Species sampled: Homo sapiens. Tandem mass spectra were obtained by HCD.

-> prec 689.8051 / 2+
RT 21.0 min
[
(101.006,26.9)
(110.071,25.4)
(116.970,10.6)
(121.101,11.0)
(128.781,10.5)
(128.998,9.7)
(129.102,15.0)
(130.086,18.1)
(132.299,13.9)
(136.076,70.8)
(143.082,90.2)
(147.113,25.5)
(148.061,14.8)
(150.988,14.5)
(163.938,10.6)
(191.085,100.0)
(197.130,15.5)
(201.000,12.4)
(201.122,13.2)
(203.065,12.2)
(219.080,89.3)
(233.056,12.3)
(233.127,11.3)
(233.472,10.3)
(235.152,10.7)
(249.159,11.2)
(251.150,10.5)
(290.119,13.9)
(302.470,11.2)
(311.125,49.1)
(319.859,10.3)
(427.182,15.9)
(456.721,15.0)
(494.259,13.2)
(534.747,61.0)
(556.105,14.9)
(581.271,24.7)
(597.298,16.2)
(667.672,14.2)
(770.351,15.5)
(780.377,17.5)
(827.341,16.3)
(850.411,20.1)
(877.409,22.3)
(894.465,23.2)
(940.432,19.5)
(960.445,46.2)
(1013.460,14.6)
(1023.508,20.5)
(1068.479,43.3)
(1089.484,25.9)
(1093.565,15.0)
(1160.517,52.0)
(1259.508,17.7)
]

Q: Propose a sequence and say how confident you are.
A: SMAEN(deam)RHLQYE (0.99)

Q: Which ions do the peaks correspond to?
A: 148.06 = y1 +E | 311.13 = y2 +Y | 960.45 = y7 | 1089.48 = y8 +E | 1160.52 = y9 +A | 219.08 = b2 +SM | 290.12 = b3 +A | 827.34 = b7 | 940.43 = b8 +L | 1068.48 = b9 +Q | 534.75 = b9²⁺ | 191.09 = a2 | 251.15 = internal-HL | 110.07 = imm. H | 136.08 = imm. Y

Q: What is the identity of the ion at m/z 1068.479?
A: Peak m/z 1068.479 -> b9: the first 9 residues (SMAENRHLQ), charge 1+.

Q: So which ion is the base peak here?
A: The signal at m/z 191.085 corresponds to a2, namely the first 2 residues (SM), charge 1+, minus CO.

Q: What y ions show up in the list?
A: y1, y2, y7, y8 and y9.

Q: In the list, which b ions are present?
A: b2, b3, b7, b8 and b9.